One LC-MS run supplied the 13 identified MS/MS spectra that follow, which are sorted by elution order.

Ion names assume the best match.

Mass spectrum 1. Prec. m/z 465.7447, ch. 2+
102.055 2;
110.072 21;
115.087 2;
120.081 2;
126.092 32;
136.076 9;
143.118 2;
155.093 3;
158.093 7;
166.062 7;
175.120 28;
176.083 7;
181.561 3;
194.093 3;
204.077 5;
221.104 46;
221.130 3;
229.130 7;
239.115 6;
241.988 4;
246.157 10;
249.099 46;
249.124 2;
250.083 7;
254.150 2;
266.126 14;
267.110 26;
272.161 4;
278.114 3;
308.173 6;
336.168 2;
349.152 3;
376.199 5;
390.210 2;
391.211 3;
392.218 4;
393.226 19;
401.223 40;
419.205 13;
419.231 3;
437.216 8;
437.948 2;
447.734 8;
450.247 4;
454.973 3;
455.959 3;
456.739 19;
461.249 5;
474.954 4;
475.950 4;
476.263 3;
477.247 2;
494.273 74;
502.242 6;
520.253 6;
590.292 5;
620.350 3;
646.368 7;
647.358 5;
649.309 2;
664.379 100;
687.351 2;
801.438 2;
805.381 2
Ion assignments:
* 102.055 = a1
* 110.072 = immonium H
* 120.081 = immonium F
* 126.092 = immonium K(ac)-NH3
* 143.118 = immonium K(ac)
* 158.093 = y1-NH3
* 175.120 = y1
* 221.130 = int TF-CO
* 229.130 = y2-NH3
* 239.115 = a2
* 246.157 = y2
* 249.099 = b2-H2O
* 249.124 = int TF
* 254.150 = int K[Acetyl]T-H2O
* 267.110 = b2
* 272.161 = int K[Acetyl]T
* 308.173 = int HK[Acetyl]
* 376.199 = y3-NH3
* 392.218 = y6-H2O^2+
* 393.226 = y3
* 401.223 = y6^2+
* 419.205 = b3-H2O
* 419.231 = int K[Acetyl]TF
* 437.216 = b3
* 456.739 = precursor-H2O^2+
* 476.263 = y4-H2O
* 477.247 = y4-NH3
* 494.273 = y4
* 520.253 = b4-H2O
* 646.368 = y5-H2O
* 647.358 = y5-NH3
* 664.379 = y5
* 801.438 = y6
Call: EHK[Acetyl]TFAR (firm)
Modifications: acetylation on K3
Chemical formula: C41H63N13O12
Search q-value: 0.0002

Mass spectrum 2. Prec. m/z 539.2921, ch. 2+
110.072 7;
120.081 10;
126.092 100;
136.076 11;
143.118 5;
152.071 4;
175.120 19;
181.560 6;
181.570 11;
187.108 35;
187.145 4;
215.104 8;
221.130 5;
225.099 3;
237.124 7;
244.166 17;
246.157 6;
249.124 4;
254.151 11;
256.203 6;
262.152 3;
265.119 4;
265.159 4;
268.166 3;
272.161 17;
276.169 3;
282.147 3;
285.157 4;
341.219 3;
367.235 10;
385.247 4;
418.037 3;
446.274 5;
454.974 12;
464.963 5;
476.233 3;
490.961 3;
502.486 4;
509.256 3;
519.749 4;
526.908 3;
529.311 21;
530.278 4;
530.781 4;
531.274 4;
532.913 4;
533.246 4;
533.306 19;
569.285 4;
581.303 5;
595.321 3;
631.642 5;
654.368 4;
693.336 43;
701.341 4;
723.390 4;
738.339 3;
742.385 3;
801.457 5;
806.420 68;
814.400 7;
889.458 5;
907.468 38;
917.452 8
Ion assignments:
* 126.092 = immonium K(ac)-NH3
* 143.118 = a1
* 175.120 = y1
* 244.166 = a2
* 246.157 = y2
* 254.151 = b2-H2O
* 272.161 = b2
* 367.235 = b3-H2O
* 385.247 = b3
* 446.274 = y4
* 530.781 = precursor-NH3^2+
* 533.306 = y5
* 693.336 = y6
* 806.420 = y7
* 889.458 = y8-H2O
* 907.468 = y8
Call: K[Acetyl]TLC[Carbamidomethyl]SSLAR (firm)
Modifications: acetylation on K1 and carbamidomethylation on C4
Chemical formula: C44H80N14O15S
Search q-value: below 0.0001

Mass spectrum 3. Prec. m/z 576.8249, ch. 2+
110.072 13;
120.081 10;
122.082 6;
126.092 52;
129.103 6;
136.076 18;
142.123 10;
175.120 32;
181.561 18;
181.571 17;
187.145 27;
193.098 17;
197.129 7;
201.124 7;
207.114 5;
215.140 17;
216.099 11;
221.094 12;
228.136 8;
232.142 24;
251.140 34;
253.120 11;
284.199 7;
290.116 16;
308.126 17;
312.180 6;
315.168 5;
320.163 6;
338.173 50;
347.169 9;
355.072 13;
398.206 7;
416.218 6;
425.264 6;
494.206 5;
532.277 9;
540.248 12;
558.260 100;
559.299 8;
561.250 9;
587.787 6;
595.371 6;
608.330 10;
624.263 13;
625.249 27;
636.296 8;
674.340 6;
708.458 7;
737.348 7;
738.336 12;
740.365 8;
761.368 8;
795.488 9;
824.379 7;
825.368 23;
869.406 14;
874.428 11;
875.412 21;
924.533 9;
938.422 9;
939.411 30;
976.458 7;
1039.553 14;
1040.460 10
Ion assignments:
* 110.072 = immonium H
* 126.092 = immonium K(ac)-NH3
* 175.120 = y1
* 201.124 = a2
* 312.180 = y2
* 425.264 = y3
* 595.371 = y4
* 708.458 = y5
* 795.488 = y6
* 924.533 = y7
* 1039.553 = y8
Call: IDESLK[Acetyl]LHR (good)
Modifications: acetylation on K6
Chemical formula: C50H85N15O16
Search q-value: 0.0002

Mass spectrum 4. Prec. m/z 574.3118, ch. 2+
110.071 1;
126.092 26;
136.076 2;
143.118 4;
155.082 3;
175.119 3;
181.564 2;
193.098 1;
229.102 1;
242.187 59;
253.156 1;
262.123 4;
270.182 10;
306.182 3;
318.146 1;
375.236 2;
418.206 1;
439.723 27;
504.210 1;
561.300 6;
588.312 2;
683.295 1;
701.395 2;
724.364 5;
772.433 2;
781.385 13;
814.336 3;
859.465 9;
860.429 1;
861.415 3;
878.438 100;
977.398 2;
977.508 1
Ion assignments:
* 126.092 = immonium K(ac)-NH3
* 136.076 = immonium Y
* 143.118 = a1
* 155.082 = int PG
* 175.119 = y1
* 242.187 = a2
* 253.156 = b2-NH3
* 270.182 = b2
* 318.146 = int PGY
* 375.236 = y3
* 439.723 = y8^2+
* 504.210 = int PGYGE
* 561.300 = y5
* 724.364 = y6
* 781.385 = y7
* 861.415 = y8-NH3
* 878.438 = y8
* 977.508 = y9
Call: K[Acetyl]VPGYGESIR (firm)
Modifications: acetylation on K1
Chemical formula: C51H82N14O16
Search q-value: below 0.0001

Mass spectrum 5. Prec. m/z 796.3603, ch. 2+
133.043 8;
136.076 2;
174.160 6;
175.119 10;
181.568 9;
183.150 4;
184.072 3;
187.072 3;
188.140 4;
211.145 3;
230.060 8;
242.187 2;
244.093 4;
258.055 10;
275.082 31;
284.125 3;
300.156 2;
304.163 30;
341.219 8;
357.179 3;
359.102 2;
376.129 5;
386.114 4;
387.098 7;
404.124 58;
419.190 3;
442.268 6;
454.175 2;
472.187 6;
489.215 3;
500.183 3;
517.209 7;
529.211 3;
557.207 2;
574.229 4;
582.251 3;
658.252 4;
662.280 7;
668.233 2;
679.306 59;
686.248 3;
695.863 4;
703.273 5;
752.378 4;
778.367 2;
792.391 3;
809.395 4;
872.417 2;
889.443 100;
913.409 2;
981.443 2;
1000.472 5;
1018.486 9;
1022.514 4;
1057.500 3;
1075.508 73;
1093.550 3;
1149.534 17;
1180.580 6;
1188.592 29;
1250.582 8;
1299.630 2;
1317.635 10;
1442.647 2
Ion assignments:
* 133.043 = a1
* 136.076 = immonium Y
* 175.119 = y1
* 183.150 = int PI-CO
* 187.072 = int GE
* 211.145 = int PI
* 244.093 = int NE
* 258.055 = b2-NH3
* 275.082 = b2
* 284.125 = int GEP
* 300.156 = int ELG
* 304.163 = y2
* 357.179 = int NEL
* 376.129 = a3
* 386.114 = b3-H2O
* 387.098 = b3-NH3
* 404.124 = b3
* 419.190 = y3
* 489.215 = a4
* 500.183 = b4-NH3
* 517.209 = b4
* 557.207 = b5-NH3
* 574.229 = b5
* 582.251 = y4
* 662.280 = y5-NH3
* 679.306 = y5
* 686.248 = b6-NH3
* 703.273 = b6
* 792.391 = y6
* 872.417 = y7-NH3
* 889.443 = y7
* 913.409 = b8
* 1000.472 = y8-H2O
* 1018.486 = y8
* 1057.500 = y9-H2O
* 1075.508 = y9
* 1188.592 = y10
* 1299.630 = y11-H2O
* 1317.635 = y11
Call: C[Carbamidomethyl]NELGEPIPYDER (firm)
Modifications: carbamidomethylation on C1
Chemical formula: C67H102N18O25S
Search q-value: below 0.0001

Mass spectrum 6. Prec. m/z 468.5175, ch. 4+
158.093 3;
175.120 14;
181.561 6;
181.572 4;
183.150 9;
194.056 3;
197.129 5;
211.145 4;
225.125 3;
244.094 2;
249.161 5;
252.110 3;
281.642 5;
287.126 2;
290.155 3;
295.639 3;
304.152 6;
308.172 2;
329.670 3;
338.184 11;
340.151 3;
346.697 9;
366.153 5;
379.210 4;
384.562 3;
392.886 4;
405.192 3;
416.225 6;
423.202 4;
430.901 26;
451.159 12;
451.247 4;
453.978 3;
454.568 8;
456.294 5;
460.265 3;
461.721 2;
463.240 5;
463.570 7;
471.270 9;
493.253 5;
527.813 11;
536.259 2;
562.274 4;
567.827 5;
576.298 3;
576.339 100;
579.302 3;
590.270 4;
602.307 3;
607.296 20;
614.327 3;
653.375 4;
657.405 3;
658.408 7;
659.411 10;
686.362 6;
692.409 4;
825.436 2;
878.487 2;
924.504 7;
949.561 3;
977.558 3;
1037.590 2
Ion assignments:
* 158.093 = y1-NH3
* 175.120 = y1
* 183.150 = int IP-CO
* 211.145 = int IP
* 225.125 = b2-NH3
* 252.110 = int HN
* 295.639 = b5-NH3^2+
* 304.152 = b5^2+
* 308.172 = int K[Acetyl]H
* 366.153 = int HNN
* 379.210 = b3
* 384.562 = y9^3+
* 460.265 = y3
* 471.270 = y7^2+
* 493.253 = b4
* 527.813 = y8^2+
* 536.259 = int K[Acetyl]HNN
* 567.827 = y9-NH3^2+
* 576.339 = y9^2+
* 579.302 = a5
* 590.270 = b5-NH3
* 607.296 = b5
* 686.362 = y5
* 692.409 = int PIVRPE
* 825.436 = y6-NH3
* 924.504 = y7-NH3
* 1037.590 = y8-NH3
Call: AK[Acetyl]HNNIPIVRPEWVR (good); [Acetyl]-AKHNNIPIVRPEWVR (speculative)
Modifications: acetylation on K2
Chemical formula: C85H135N27O21
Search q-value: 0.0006

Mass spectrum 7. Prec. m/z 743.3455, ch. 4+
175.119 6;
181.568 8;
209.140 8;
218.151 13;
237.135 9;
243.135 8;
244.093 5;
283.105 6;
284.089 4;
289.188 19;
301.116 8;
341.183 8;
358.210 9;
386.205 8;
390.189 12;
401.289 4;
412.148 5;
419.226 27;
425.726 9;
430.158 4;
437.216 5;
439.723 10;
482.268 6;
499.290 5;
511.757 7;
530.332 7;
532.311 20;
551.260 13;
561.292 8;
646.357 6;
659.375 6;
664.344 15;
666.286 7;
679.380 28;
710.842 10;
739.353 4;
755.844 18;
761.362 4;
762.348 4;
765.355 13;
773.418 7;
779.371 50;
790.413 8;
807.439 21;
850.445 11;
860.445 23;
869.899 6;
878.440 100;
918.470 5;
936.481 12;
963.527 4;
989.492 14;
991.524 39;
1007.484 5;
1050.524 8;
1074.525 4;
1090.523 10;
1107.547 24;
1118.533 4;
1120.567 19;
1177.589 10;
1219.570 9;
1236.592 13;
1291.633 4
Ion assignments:
* 175.119 = y1
* 209.140 = a2
* 237.135 = b2
* 401.289 = y3
* 511.757 = b9^2+
* 530.332 = y4
* 551.260 = y9-NH3^2+
* 561.292 = b10^2+
* 659.375 = y5
* 755.844 = b13^2+
* 773.418 = y6
* 860.445 = y7
* 869.899 = b15^2+
* 989.492 = y8
* 1118.533 = y9
Call: HVAIDTTHFVC[Carbamidomethyl]NDLDNEESNEELIR (firm)
Modifications: carbamidomethylation on C11
Chemical formula: C124H192N36O47S
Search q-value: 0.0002

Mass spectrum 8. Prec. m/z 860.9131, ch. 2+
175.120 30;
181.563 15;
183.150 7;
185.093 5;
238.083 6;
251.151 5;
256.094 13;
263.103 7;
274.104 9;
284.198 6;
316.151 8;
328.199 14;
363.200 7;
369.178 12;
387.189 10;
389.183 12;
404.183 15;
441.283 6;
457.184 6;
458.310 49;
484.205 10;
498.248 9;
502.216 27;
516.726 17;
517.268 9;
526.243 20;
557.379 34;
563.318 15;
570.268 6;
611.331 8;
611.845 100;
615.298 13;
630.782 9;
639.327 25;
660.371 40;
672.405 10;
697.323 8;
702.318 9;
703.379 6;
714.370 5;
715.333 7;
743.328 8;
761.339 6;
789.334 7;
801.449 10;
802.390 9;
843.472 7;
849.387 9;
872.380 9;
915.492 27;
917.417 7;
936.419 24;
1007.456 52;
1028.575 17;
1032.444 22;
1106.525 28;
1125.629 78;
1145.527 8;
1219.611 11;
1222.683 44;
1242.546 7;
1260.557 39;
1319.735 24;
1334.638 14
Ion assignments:
* 175.120 = y1
* 256.094 = b3-H2O
* 274.104 = b3
* 284.198 = int LVA
* 316.151 = int SLD
* 363.200 = y3
* 369.178 = b4-H2O
* 387.189 = b4
* 484.205 = b5-H2O
* 502.216 = b5
* 615.298 = b6
* 702.318 = y6
* 714.370 = b7
* 802.390 = y15-H2O^2+
* 849.387 = y7
* 936.419 = y8
* 1007.456 = y9
* 1219.611 = y11
* 1334.638 = y12
Call: [Acetyl]-GSSLDLVASFSHDSTR (firm)
Modifications: acetylation on the N-terminus
Chemical formula: C72H113N21O28
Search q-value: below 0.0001

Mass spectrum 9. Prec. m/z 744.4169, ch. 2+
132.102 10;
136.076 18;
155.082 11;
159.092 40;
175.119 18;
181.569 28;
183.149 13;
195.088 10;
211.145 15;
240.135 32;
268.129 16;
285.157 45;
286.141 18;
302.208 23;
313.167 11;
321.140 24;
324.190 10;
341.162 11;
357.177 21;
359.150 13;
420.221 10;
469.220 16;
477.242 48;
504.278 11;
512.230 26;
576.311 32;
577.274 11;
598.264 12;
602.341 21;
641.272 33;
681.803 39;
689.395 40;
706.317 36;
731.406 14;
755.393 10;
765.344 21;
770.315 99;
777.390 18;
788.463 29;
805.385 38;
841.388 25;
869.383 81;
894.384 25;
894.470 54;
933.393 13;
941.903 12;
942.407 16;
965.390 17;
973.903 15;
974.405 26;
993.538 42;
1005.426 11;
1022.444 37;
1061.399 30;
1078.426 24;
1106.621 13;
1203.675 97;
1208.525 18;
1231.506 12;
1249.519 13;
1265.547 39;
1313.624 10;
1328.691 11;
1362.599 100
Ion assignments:
* 136.076 = immonium Y
* 175.119 = y1
* 268.129 = b2-NH3
* 285.157 = b2
* 504.278 = y4
* 602.341 = y10^2+
* 731.406 = y6
* 894.470 = y7
* 993.538 = y8
* 1106.621 = y9
* 1203.675 = y10
Call: K[Acetyl]NPLVYNLLTDR (firm)
Modifications: acetylation on K1
Chemical formula: C67H110N18O20
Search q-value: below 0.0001

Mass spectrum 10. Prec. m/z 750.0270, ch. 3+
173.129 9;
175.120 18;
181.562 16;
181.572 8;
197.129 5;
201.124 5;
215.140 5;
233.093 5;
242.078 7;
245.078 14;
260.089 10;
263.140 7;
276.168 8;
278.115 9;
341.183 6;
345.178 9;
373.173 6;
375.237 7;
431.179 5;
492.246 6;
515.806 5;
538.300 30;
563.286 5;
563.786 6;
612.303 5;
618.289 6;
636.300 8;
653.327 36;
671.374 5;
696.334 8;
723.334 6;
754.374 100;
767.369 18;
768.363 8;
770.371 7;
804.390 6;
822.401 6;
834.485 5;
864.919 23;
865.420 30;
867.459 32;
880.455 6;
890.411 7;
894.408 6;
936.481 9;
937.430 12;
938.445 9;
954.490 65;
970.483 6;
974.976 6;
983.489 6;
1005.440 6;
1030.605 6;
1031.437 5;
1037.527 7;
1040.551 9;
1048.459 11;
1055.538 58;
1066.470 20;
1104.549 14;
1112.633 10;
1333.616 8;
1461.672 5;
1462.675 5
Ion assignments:
* 175.120 = y1
* 242.078 = b3-H2O
* 260.089 = b3
* 345.178 = a4
* 373.173 = b4
* 612.303 = y4
* 864.919 = y16^2+
* 865.420 = y16^2+ isotope
* 890.411 = y6
* 1005.440 = y7
* 1333.616 = y11
* 1461.672 = y13
* 1462.675 = y13 isotope
Call: GSDIFPGLGAGSALDFMYHHR (good)
Modifications: none
Chemical formula: C101H146N28O29S
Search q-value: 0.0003

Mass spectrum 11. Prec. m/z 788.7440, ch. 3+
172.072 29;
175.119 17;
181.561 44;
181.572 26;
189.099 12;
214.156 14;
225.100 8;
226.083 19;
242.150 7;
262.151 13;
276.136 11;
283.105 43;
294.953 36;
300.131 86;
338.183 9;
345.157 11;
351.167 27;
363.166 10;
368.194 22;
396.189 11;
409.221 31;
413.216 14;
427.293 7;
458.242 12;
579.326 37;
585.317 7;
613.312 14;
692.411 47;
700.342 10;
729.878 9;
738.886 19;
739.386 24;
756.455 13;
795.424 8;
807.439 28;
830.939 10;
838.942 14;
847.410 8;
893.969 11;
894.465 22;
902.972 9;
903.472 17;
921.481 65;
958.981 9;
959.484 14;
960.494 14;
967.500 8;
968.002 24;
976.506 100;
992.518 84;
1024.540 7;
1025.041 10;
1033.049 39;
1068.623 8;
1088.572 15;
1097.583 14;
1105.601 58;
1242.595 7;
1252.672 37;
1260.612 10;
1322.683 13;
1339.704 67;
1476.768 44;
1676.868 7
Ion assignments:
* 172.072 = b2
* 175.119 = y1
* 214.156 = int QI-CO
* 225.100 = int HS
* 242.150 = int QI
* 262.151 = y2
* 276.136 = int FQ
* 283.105 = b3-NH3
* 300.131 = b3
* 338.183 = int SLH
* 345.157 = int FQS-H2O
* 363.166 = int FQS
* 396.189 = b4-NH3
* 409.221 = y3
* 413.216 = b4
* 579.326 = y4
* 692.411 = y5
* 729.878 = y12-H2O^2+
* 738.886 = y12^2+
* 739.386 = y12^2+ isotope
* 795.424 = y13^2+
* 807.439 = y6
* 838.942 = y14^2+
* 893.969 = y15-H2O^2+
* 894.465 = y15-NH3^2+
* 902.972 = y15^2+
* 903.472 = y7-H2O
* 921.481 = y7
* 967.500 = y16-H2O^2+
* 968.002 = y16-NH3^2+
* 976.506 = y16^2+
* 992.518 = y8
* 1024.540 = y17-NH3^2+
* 1025.041 = y17-NH3^2+ isotope
* 1033.049 = y17^2+
* 1088.572 = y9-NH3
* 1105.601 = y9
* 1242.595 = b11-NH3
* 1252.672 = y10
* 1322.683 = y11-NH3
* 1339.704 = y11
* 1476.768 = y12
* 1676.868 = y14
Call: GNQIFQSLHSFLANDLK[Acetyl]FSR (firm)
Modifications: acetylation on K17
Chemical formula: C107H162N30O31
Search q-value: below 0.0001

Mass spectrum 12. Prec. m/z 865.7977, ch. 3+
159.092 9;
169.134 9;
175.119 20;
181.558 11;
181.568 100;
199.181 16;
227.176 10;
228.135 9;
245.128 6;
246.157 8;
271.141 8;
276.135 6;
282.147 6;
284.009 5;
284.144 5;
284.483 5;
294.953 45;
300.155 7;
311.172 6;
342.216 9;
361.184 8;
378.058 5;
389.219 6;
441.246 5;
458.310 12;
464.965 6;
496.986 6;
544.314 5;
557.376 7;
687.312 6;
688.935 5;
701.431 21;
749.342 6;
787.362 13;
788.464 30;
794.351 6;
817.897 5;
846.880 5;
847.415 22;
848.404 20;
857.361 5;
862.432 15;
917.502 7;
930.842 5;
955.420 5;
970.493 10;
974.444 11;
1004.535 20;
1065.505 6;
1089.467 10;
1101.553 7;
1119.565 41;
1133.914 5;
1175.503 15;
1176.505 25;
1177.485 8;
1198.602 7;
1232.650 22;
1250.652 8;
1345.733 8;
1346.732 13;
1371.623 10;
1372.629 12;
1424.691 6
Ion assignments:
* 175.119 = y1
* 199.181 = a2
* 227.176 = b2
* 300.155 = int DAI
* 342.216 = y6-H2O^2+
* 389.219 = int IFQ
* 458.310 = y3
* 544.314 = b5-H2O
* 557.376 = y4
* 701.431 = y6
* 788.464 = y7
* 862.432 = b9
* 917.502 = y8
* 1004.535 = y9
* 1101.553 = y10-H2O
* 1119.565 = y10
* 1232.650 = y11
* 1250.652 = b12
* 1345.733 = y12
* 1346.732 = y12 isotope
Call: IIYTAGGDAIFQLIDSESGSVLK[Acetyl]R (firm)
Modifications: acetylation on K23
Chemical formula: C116H187N29O38
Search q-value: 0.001

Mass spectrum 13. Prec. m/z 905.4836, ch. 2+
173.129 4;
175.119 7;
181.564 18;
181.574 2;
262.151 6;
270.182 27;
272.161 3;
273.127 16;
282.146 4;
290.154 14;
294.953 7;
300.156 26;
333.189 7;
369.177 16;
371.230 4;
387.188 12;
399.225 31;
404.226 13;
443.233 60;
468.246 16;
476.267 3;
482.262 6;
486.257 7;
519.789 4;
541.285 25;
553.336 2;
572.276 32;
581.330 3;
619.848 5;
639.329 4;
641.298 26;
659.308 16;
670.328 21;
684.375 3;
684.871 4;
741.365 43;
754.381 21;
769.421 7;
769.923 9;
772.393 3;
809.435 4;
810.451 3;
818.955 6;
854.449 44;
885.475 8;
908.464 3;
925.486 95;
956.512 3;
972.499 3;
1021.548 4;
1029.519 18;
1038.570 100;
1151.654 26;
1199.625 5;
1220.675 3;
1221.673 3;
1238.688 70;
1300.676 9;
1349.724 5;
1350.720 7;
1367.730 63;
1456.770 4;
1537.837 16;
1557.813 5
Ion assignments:
* 175.119 = y1
* 262.151 = y2
* 270.182 = int VK[Acetyl]
* 272.161 = int K[Acetyl]E-CO
* 273.127 = b2
* 282.146 = int K[Acetyl]E-H2O
* 300.156 = int K[Acetyl]E
* 333.189 = y3
* 369.177 = int K[Acetyl]ES-H2O
* 387.188 = int K[Acetyl]ES
* 399.225 = int VK[Acetyl]E
* 404.226 = y4
* 443.233 = b3
* 486.257 = int VK[Acetyl]ES
* 519.789 = y10^2+
* 541.285 = y5
* 572.276 = b4
* 619.848 = y12^2+
* 641.298 = b5-H2O
* 659.308 = b5
* 670.328 = y6
* 684.375 = y13^2+
* 684.871 = y13^2+ isotope
* 741.365 = y7
* 754.381 = b6-H2O
* 769.421 = y14^2+
* 769.923 = y14^2+ isotope
* 772.393 = b6
* 818.955 = y15^2+
* 854.449 = y8
* 885.475 = b7
* 908.464 = y9-NH3
* 925.486 = y9
* 956.512 = b8
* 1021.548 = y10-NH3
* 1038.570 = y10
* 1151.654 = y11
* 1220.675 = y12-H2O
* 1221.673 = y12-H2O isotope
* 1238.688 = y12
* 1349.724 = y13-H2O
* 1350.720 = y13-H2O isotope
* 1367.730 = y13
* 1537.837 = y14
Call: [Acetyl]-MVK[Acetyl]ESIIALAEHAASR (firm)
Modifications: acetylation on the N-terminus and acetylation on K3
Chemical formula: C78H132N22O25S
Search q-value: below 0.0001

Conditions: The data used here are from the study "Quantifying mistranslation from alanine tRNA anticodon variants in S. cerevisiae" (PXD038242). Species of origin: Saccharomyces cerevisiae. Bead-beating lysis, reduction/alkylation, LysC digestion (or Sulfo-NHS acetylation plus trypsin for Lys variants), C18 stage-tip desalting; C18 nanoLC 95-min gradient, Orbitrap Eclipse data-dependent HCD MS/MS. Conditions of this sample: material: cells; medium: medium lacking leucine and uracil. enzyme=trypsin. These are HCD spectra acquired on Orbitrap Eclipse.